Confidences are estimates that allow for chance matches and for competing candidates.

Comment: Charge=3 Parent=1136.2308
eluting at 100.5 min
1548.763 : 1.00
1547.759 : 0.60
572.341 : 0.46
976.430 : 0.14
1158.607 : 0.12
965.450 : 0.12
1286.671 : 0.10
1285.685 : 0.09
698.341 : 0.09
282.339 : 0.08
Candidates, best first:
1. TPAKDFTSPVIAGWSDSVPGSEVLDYDPEKAK, probability 60%
Observed mass: 3405.671 Da
What each peak is:
* 1548.763 = y14+i
* 1547.759 = y14
* 572.341 = y5
* 965.450 = y8
* 1285.685 = b13

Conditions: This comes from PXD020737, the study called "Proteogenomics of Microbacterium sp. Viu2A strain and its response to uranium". Organism(s): Microbacterium sp. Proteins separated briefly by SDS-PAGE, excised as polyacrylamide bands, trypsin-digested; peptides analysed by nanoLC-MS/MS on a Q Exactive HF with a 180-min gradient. The sample: strain: Viu2A. Protease: trypsin. The mass spectrometer used for acquisition was Q Exactive HF.